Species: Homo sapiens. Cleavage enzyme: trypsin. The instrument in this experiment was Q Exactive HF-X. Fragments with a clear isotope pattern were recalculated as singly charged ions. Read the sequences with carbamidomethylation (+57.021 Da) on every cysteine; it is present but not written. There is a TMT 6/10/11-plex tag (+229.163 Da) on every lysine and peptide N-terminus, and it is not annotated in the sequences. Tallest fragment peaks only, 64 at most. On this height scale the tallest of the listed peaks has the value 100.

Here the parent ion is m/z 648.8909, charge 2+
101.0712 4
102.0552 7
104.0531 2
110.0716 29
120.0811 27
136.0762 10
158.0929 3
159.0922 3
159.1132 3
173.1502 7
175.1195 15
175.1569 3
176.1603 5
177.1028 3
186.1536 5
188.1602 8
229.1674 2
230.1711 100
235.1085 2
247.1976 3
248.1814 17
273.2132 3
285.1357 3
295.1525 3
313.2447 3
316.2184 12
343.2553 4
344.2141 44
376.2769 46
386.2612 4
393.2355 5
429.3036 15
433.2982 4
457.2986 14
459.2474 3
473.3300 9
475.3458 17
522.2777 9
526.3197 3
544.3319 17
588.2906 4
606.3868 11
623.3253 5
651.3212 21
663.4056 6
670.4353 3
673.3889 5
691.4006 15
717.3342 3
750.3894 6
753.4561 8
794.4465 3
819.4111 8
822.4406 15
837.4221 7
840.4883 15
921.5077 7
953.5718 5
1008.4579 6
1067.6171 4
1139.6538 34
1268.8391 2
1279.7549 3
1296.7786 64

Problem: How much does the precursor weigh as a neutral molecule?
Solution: Using (m/z − 1.00728) × 2, the mass is 1295.767 Da.

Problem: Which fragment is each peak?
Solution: y1 +K at 376.2769 | y2 +V at 475.3458 | y3 +M at 606.3868 | y4 +F at 753.4561 | y5 +S at 840.4883 | y6 +I at 953.5718 | b1 +N at 344.2141 | b2 +I at 457.2986 | b3 +S at 544.3319 | b4 +F at 691.4006 | b5 +M at 822.4406 | b6 +V at 921.5077 | b3-H2O at 526.3197 | b4-H2O at 673.3889 | a1 at 316.2184 | a2 at 429.3036 | a4 at 663.4056 | a5 at 794.4465 | precursor at 1296.7786 | immonium M at 104.0531 | immonium F at 120.0811 | cleaved tag at 230.1711

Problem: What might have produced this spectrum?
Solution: NISFMVK
Posterior probability: 99%

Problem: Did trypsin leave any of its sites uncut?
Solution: No missed sites.